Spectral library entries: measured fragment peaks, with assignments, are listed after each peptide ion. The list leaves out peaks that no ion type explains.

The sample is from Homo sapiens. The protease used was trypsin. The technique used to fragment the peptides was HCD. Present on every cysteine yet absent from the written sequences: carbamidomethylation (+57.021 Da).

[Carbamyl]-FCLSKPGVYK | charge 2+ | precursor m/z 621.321
86.097:724 "immonium L/I",120.081:1000 "immonium F",
129.102:892 "y1-18",130.086:333 "y1-17",
133.043:626 "immonium C(cam)",136.076:464 "immonium Y",
147.113:444 "y1",155.082:144 "internal-PG",
157.097:60 "internal-GV",163.087:520 "a1",
173.128:34 "internal-LS-28",191.081:215 "b1",
198.124:36 "internal-SK-18",201.123:64 "internal-LS",
216.133:144 "internal-SK",226.155:35 "internal-KP",
246.126:280 "internal-CL-28",254.150:264 "internal-PGV",
274.122:102 "internal-CL",292.166:78 "y2-18",
310.176:348 "y2",351.112:436 "b2",
361.151:65 "internal-CLS",382.244:93 "internal-KPGV",
417.214:143 "internal-PGVY",526.281:113 "y9^2",
563.319:893 "y5",691.414:139 "y6",
778.447:381 "y7",891.528:301 "y8",
1051.556:65 "y9"
Probability correct: 99%

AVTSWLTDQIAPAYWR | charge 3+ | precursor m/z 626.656
141.102:29 "internal-AP-28",143.118:147 "a2",
159.091:55 "immonium W",169.097:42 "internal-AP",
171.112:102 "b2",175.119:50 "y1",
215.138:12 "internal-LT",217.082:22 "internal-TD",
244.092:43 "internal-DQ",272.156:27 "b3",
274.117:26 "internal-SW",332.160:27 "internal-PAY",
341.181:37 "b4-18",344.171:22 "y2-17",
345.138:42 "internal-TDQ",346.679:201 "y5^2",
359.193:14 "b4",361.198:34 "y2",
375.165:26 "internal-TSW",382.196:24 "y6^2",
387.201:12 "internal-SWL",458.225:34 "internal-LTDQ",
488.250:25 "internal-TSWL",507.234:16 "y3-17",
517.277:19 "a5",524.261:79 "y3",
527.260:45 "b5-18",545.272:30 "b5",
595.298:105 "y4",640.345:35 "b6-18",
658.357:46 "b6",675.325:38 "y5-17",
692.350:1000 "y5",741.390:25 "b7-18",
746.364:14 "y6-17",759.401:23 "b7",
763.386:306 "y6",856.421:17 "b8-18",
874.433:24 "b8",876.469:82 "y7",
984.474:44 "b9-18",1002.488:71 "b9",
1004.520:34 "y8",1115.561:13 "b10",
1119.555:25 "y9",1220.607:41 "y10"
Probability correct: 99%

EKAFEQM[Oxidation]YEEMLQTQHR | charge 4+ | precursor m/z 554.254
120.081:399 "immonium F",136.076:681 "immonium Y",
175.119:332 "y1",191.118:176 "internal-AF-28",
219.113:150 "internal-AF",240.135:445 "b2-18",
241.082:96 "internal-EE-18",259.093:99 "internal-EE",
265.119:178 "internal-YE-28",277.119:80 "internal-FE",
293.113:288 "internal-YE",311.172:173 "b3-18",
312.178:376 "y2",431.694:84 "b7-18^2",
440.237:267 "y3",457.238:130 "y7^2",
458.242:464 "b4-18",512.758:97 "y8-18^2",
521.759:298 "y8^2",541.284:1000 "y4",
577.276:148 "y9-18^2",586.281:349 "y9^2",
651.336:110 "y5-18",652.317:159 "y5-17",
667.813:509 "y10^2",669.341:681 "y5",
715.339:286 "b6-18",741.328:144 "y11^2",
782.429:367 "y6",862.375:143 "b7-18",
913.469:135 "y7",1042.516:119 "y8"
Probability correct: 99%

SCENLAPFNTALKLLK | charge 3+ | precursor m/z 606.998
102.055:247 "immonium E",120.081:692 "immonium F",
129.102:498 "y1-18",130.086:172 "y1-17",
147.112:330 "y1",187.144:258 "y3^2",
220.075:211 "a2",248.069:816 "b2",
339.164:348 "internal-ENL-18",357.175:307 "internal-ENL",
359.170:235 "internal-PFN",373.278:182 "y3",
385.255:222 "y7-17^2",491.152:242 "b4",
564.343:220 "y10-17^2",572.856:1000 "y10^2",
604.237:100 "b5",614.456:175 "y5",
685.491:166 "y6",786.548:174 "y7",
900.582:383 "y8",1047.647:203 "y9",
1144.705:802 "y10"
Probability correct: 99%

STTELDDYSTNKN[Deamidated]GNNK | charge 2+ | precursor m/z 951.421
129.102:182 "y1-18",136.074:87 "immonium Y",
147.112:118 "y1",161.091:91 "a2",
171.076:131 "b2-18",231.096:192 "internal-TE",
261.155:92 "y2",272.123:493 "b3-18",
391.179:102 "a4",401.164:359 "b4-18",
419.176:450 "b4",432.220:469 "y4",
459.207:165 "internal-TELD",547.245:355 "y5",
628.281:183 "y11^2",675.335:189 "y6",
742.331:195 "y13^2",762.316:89 "b7",
789.383:101 "y7",857.376:597 "y15^2",
873.411:107 "y8-17",942.404:505 "prec-18^2",
977.457:494 "y9",1140.528:717 "y10",
1255.542:546 "y11",1353.551:159 "y12-17",
1370.579:1000 "y12",1483.648:562 "y13",
1612.705:154 "y14"
Probability correct: 98%